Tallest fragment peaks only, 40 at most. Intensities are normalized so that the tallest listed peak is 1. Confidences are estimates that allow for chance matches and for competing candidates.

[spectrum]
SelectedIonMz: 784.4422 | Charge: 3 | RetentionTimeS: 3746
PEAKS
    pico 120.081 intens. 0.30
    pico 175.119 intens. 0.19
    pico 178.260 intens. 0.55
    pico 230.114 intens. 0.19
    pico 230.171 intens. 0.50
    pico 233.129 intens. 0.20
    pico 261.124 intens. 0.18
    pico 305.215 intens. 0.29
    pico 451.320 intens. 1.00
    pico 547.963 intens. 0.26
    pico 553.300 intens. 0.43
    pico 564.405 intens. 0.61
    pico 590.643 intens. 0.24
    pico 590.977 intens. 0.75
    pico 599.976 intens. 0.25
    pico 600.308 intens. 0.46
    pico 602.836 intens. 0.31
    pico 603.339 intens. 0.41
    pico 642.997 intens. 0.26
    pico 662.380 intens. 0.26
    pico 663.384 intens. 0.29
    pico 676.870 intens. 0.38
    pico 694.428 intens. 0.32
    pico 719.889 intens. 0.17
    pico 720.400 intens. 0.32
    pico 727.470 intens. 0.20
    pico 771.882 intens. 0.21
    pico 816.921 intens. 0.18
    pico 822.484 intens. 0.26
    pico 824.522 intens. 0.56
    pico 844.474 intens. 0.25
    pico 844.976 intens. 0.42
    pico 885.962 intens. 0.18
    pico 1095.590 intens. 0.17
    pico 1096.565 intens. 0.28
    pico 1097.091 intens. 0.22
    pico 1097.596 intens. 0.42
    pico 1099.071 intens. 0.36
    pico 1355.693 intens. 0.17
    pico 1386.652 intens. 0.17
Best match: VIRPLDQPSSFDATPYIK[TMTpro]
Certainty: 0.90
Modified residues: a TMTpro tag on K18
Elemental formula: C102[13C]7H172N24[15N]2O31
Intensity explained: 28%
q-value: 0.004
Protein match: Cullin-associated NEDD8-dissociated protein 1 (Cand1, Q6ZQ38)
Protein positions: 549-566
Taxon: Mus musculus
Neutral mass: 2350.305 Da
Assigned peaks: 120.081 is immonium F, 305.215 is cleaved tag, 451.320 is y1+, 564.405 is y2+, 694.428 is b6+, 727.470 is y3+, 822.484 is b7+, 824.522 is y4+, 1355.693 is b12+

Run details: Species sampled: Mus musculus. Digestion enzyme: trypsin. Spectra were acquired by HCD fragmentation; the instrument was Orbitrap Fusion Lumos.